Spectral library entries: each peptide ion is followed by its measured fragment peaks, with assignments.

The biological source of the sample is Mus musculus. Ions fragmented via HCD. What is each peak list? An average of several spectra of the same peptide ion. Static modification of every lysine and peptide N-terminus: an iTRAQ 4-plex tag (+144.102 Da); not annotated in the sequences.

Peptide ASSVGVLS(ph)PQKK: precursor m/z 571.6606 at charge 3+
136.062 2
152.057 2
163.119 3
291.214 2 y_1
394.764 18 y_4^2
485.817 2 y_6-H3PO4^2
489.278 1 b_4
532.998 2
535.818 2
536.070 2
538.669 9
539.001 100 parent-H3PO4^3
545.004 2
545.340 2
546.300 2 b_5
546.830 1
547.082 2
549.112 2
563.861 2 y_8-H3PO4^2
565.657 1 parent-H2O^3
645.369 2 b_6
700.429 2 y_11-H3PO4^2
735.948 4
827.473 5 b_8-H3PO4
Match probability: 0.99

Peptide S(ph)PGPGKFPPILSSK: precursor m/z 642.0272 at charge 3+
110.071 3
145.106 3 cleaved tag
145.116 2
214.130 15
284.112 11 a_1
291.214 8 y_1
308.197 3 PPI internal
312.107 54 b_1
378.247 10 y_2
394.751 6 y_6^2
397.744 5 b_6-H3PO4^2
421.281 3 PPIL internal
432.732 6
442.782 2
443.279 72 y_7^2
446.729 16 b_6^2
457.280 7
465.279 27 y_3
466.183 7 b_3
471.275 18 b_7-H3PO4^2
480.284 4
505.806 3
506.769 6
519.811 3
520.263 52 b_7^2
568.788 7 b_8^2
578.362 30 y_4
581.350 6 PGPGK internal
592.307 4
603.689 5
608.699 8
609.036 14
609.367 100 parent-H3PO4^3
610.873 3
615.038 3
615.370 22
624.863 4 b_10-H3PO4^2
659.860 6
673.858 6 b_10^2
681.907 3
691.445 8 y_5
700.430 4
728.419 14 PGPGKF internal
729.949 15 y_11^2
758.457 6 y_12^2
758.957 8 y_12^2+i
788.497 40 y_6
794.477 3 b_6-H3PO4
805.977 3
806.490 8
806.984 73 y_13^2
832.988 7
841.495 16
847.001 3
855.495 3
855.993 6
856.490 7
885.549 51 y_7
890.988 3
913.550 7
941.545 15 b_7-H3PO4
1032.624 7 y_8
1035.626 2
1039.517 10 b_7
Match probability: 0.99